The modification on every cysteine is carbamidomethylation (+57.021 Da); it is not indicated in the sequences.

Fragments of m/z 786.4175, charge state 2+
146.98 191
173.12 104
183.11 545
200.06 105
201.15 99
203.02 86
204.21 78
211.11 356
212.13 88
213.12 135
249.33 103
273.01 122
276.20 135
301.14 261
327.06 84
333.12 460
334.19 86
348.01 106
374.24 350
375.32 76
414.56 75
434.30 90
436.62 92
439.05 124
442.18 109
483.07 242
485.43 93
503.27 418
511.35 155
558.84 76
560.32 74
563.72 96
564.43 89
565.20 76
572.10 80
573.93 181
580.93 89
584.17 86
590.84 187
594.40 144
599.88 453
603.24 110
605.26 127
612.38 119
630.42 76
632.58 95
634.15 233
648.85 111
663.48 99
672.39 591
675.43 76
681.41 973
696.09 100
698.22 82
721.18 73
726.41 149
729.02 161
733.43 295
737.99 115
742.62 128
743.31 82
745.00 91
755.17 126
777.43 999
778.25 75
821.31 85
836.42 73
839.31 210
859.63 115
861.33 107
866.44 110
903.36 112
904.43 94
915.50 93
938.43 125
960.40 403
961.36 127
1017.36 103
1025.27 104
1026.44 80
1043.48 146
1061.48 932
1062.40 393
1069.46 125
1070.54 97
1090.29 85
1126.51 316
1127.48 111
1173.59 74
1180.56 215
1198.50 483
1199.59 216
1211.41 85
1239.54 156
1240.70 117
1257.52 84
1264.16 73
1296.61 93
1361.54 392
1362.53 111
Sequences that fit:
1) PIYHTNIVMGIGEK (prob. 0.99)
Modifications: none
Chemical formula: C71H114N18O20S
Mass error: +1.7 ppm
Share of listed intensity explained: 62%
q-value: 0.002
Protein: Amidinotransferase family protein (HMPREF0389_00349, D6GRZ3)
Position in protein: 190-203
Species: Filifactor alocis
Measured neutral mass: 1570.820 Da
Residues whose order the peaks leave open: none
Marked peaks: 146.98 is y1+ +K; 276.20 is y2+ +E; 333.12 is y3+ +G; 503.27 is y5+ +GI; 634.15 is y6+ +M; 733.43 is y7+ +V; 960.40 is y9+ +NI; 1061.48 is y10+ +T; 1198.50 is y11+ +H; 599.88 is y11++; 1361.54 is y12+ +Y; 681.41 is y12++; 737.99 is y13++ +I; 211.11 is b2+ +PI; 374.24 is b3+ +Y; 511.35 is b4+ +H; 612.38 is b5+ +T; 726.41 is b6+ +N; 839.31 is b7+ +I; 938.43 is b8+ +V; 1069.46 is b9+ +M; 1126.51 is b10+ +G; 1239.54 is b11+ +I; 1296.61 is b12+ +G; 414.56 is y8-H2O++; 1043.48 is y10-H2O+; 1180.56 is y11-H2O+; 821.31 is b7-H2O+; 183.11 is a2+; 584.17 is a5+; 698.22 is a6+; 777.43 is parent-H2O++; 375.32 is b3+ 13C; 961.36 is y9+ 13C; 1062.40 is y10+ 13C; 1070.54 is b9+ 13C; 1127.48 is b10+ 13C; 1199.59 is y11+ 13C; 1240.70 is b11+ 13C; 1362.53 is y12+ 13C

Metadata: The specimen is from Filifactor alocis. Sample details: material: cells; medium: fastidious anaerobe agar; time: 3 days; extract: tryptic digest (PreOmics iST). The peptides result from digestion with trypsin. Note that the data were acquired on Orbitrap Fusion with HCD fragmentation. Fragment m/z values are accurate only to about 0.5.